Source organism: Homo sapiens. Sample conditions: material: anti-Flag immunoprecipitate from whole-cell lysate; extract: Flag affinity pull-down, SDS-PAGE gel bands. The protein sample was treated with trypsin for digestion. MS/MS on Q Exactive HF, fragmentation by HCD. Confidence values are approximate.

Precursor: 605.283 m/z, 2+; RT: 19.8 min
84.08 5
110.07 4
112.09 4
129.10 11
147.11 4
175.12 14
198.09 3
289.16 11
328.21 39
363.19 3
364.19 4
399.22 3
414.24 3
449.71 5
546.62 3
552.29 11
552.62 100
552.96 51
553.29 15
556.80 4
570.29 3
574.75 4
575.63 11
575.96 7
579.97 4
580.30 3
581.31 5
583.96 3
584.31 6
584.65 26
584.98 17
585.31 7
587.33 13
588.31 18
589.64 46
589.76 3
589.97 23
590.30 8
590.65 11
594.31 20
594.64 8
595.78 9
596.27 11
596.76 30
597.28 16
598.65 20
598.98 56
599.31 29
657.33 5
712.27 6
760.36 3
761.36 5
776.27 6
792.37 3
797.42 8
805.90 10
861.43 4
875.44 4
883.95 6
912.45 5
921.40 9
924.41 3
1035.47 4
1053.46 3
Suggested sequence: RESQYQENR
How sure: highly likely, 90%
Calculated monoisotopic mass: 1208.5534 Da; Bonds covered: 5 of 8; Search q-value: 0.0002; From protein: DISP complex protein LRCH3 (LRCH3, Q96II8); Species: Homo sapiens; Measured neutral mass: 1208.551 Da; Order taken from the database: S3-Q6
Peak annotations:
596.76 prec-17^2
175.12 y1
289.16 y2
596.27 prec-18^2
921.40 b7
112.09 imm R-17
1035.47 b8
1053.46 y8
792.37 b6
924.41 y7